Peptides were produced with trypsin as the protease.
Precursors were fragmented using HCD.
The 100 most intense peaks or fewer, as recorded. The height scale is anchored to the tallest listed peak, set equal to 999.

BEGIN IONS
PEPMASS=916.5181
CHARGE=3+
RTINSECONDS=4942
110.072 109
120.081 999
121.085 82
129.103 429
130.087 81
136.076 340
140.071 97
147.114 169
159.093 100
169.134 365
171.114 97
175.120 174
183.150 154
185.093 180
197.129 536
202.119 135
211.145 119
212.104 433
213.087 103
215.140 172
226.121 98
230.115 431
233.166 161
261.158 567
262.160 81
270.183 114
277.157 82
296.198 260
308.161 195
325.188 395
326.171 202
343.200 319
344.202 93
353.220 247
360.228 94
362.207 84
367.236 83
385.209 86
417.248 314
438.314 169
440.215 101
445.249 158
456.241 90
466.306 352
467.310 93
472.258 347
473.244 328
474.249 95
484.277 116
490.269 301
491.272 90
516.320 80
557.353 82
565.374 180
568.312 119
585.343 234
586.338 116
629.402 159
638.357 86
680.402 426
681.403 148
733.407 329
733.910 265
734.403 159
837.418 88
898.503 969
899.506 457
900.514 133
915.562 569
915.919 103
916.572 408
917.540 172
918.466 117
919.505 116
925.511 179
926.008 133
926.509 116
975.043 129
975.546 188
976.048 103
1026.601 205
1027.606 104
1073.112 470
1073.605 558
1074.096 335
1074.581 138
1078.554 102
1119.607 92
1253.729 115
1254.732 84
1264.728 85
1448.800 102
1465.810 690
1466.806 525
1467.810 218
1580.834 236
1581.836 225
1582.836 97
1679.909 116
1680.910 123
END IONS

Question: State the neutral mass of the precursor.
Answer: (m/z − 1.00728) × 3 = 2746.532 Da.

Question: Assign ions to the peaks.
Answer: y1 +K at 147.114; y2 +N at 261.158; y3 +V at 360.228; y4 +G at 417.248; y5 +V at 516.320; y6 +L at 629.402; y9 +PGD at 898.503; y10 +K at 1026.601; y12 +NL at 1253.729; y14 +PD at 1465.810; y14^2 at 733.407; y15 +D at 1580.834; y16 +V at 1679.909; y18^2 +GL at 925.511; y19^2 +V at 975.043; y21^2 +PV at 1073.112; b2 +QT at 230.115; b3 +I at 343.200; b4 +F at 490.269; y1-H2O at 129.103; y1-NH3 at 130.087; b2-H2O at 212.104; b2-NH3 at 213.087; b3-H2O at 325.188; b3-NH3 at 326.171; b4-H2O at 472.258; b4-NH3 at 473.244; b5-H2O at 585.343; b12-H2O at 1264.728; a2 at 202.119; int. PV-CO at 169.134; int. GL at 171.114; int. LP-CO at 183.150; int. PV at 197.129; int. LP at 211.145; int. TI at 215.140; int. VGL at 270.183; int. PVV at 296.198; int. TIF-H2O at 344.202; int. PVVG at 353.220; int. TIF at 362.207; int. GLVD at 385.209; int. PDNL at 440.215; int. PVVGL at 466.306; int. PVVGLV at 565.374; int. PDNLK at 568.312; imm(F) at 120.081; imm(F) iso1 at 121.085; y2 iso1 at 262.160; int. PVVGL iso1 at 467.310; b4-NH3 iso1 at 474.249; b4 iso1 at 491.272; y14^2 iso1 at 733.910; y9 iso1 at 899.506; y9 iso2 at 900.514; y18^2 iso1 at 926.008; y18^2 iso2 at 926.509; y19^2 iso1 at 975.546; y19^2 iso2 at 976.048; y10 iso1 at 1027.606; y21^2 iso1 at 1073.605; y12 iso1 at 1254.732; y14 iso1 at 1466.806; y14 iso2 at 1467.810; y15 iso1 at 1581.836; y15 iso2 at 1582.836; y16 iso1 at 1680.910

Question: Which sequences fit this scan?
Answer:
1. QTIFLPVVGLVDPDNLKPGDLVGVNK, 0.99

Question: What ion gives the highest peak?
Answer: The annotation at m/z 120.081 is imm(F), which stands for the immonium ion of phenylalanine.

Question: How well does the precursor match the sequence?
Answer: Calculated m/z: 916.5162; error: +2.0 ppm.

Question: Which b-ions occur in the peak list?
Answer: b2, b3 and b4.